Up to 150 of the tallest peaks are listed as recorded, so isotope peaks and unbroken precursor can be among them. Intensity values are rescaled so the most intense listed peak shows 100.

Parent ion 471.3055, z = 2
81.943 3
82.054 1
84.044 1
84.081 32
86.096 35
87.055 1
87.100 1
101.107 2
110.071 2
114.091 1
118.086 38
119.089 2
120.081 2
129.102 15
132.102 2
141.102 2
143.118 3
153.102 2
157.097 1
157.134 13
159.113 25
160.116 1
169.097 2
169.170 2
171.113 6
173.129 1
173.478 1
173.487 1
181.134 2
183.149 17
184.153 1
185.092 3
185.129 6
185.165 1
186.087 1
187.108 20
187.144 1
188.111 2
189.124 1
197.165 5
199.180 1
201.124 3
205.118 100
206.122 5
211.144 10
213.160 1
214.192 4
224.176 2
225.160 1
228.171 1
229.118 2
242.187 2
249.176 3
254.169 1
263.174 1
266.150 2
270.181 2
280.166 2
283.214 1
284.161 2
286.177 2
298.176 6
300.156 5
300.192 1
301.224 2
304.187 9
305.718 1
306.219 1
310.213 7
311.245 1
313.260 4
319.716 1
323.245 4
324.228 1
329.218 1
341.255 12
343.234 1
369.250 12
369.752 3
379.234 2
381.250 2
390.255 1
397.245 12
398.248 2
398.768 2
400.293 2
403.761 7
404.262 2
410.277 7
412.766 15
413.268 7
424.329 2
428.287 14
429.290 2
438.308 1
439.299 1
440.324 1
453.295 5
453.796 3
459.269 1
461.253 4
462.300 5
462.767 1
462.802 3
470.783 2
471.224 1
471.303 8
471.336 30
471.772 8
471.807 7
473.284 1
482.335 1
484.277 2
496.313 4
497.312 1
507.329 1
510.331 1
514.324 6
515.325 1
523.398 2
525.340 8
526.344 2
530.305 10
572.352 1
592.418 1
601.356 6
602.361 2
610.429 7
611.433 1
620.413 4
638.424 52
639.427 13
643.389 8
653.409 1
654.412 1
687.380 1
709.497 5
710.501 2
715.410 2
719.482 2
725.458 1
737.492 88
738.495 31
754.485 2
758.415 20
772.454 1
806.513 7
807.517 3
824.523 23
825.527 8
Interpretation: KIVSPIVSV (confident, 99%)
PTMs: none; Formula: C44H80N10O12; Calculated monoisotopic mass: 940.5957 Da; Matched intensity: 74%; Bond coverage: 7 of 8; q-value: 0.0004; Taxon: Homo sapiens; Precursor neutral mass: 940.596 Da
Ions assigned: 84.081 is immonium K-NH3, 86.096 is immonium L/I, 87.100 is immonium L/I 13C, 101.107 is a1, 118.086 is y1, 119.089 is y1 13C, 157.097 is internal SP-CO, 183.149 is internal PI-CO, 184.153 is internal PI-CO 13C, 185.092 is internal SP, 185.165 is internal IV-CO, 187.108 is y2-H2O, 188.111 is y2-H2O 13C, 205.118 is y2, 206.122 is y2 13C, 211.144 is internal PI, 213.160 is internal IV, 214.192 is a2, 224.176 is b2-H2O, 225.160 is b2-NH3, 242.187 is b2, 254.169 is b5-H2O 2+, 263.174 is b5 2+, 266.150 is internal VSP-H2O, 280.166 is internal SPI-H2O, 284.161 is internal VSP, 286.177 is y3-H2O, 298.176 is internal SPI, 300.192 is internal IVS, 304.187 is y3, 310.213 is internal PIV, 313.260 is a3, 319.716 is b6 2+, 323.245 is b3-H2O, 324.228 is b3-NH3, 341.255 is b3, 369.250 is b7 2+, 369.752 is b7 2+ 13C, 397.245 is internal IVSP, 398.248 is internal IVSP 13C, 400.293 is a4, 403.761 is b8-H2O 2+, 404.262 is b8-H2O 2+ 13C, 410.277 is b4-H2O, 412.766 is b8 2+, 413.268 is b8 2+ 13C, 428.287 is b4, 429.290 is b4 13C, 462.300 is precursor-H2O 2+, 462.802 is precursor-H2O 2+ 13C, 471.303 is precursor 2+, 471.807 is precursor 2+ 13C, 496.313 is y5-H2O, 497.312 is y5-H2O 13C, 507.329 is b5-H2O, 514.324 is y5, 515.325 is y5 13C, 525.340 is b5, 526.344 is b5 13C, 601.356 is y6, 602.361 is y6 13C, 610.429 is a6, 611.433 is a6 13C, 620.413 is b6-H2O, 638.424 is b6, 639.427 is b6 13C, 709.497 is a7, 710.501 is a7 13C, 719.482 is b7-H2O, 737.492 is b7, 738.495 is b7 13C, 806.513 is b8-H2O, 807.517 is b8-H2O 13C, 824.523 is b8, 825.527 is b8 13C

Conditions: Sampled organism(s): Homo sapiens. Recorded for this sample: run type: fraction series; strain: SK-N-MC expressing HLA-A*02:01; material: cells; health: Ewing sarcoma; treatment: interferon gamma; dose: 100 IU/mL; time: 24 h; extract: HLA class I peptides (bb7.2 immunoprecipitation); fraction: 10. These peptides were analyzed without prior protease digestion. Which instrument and fragmentation? Orbitrap Fusion and HCD.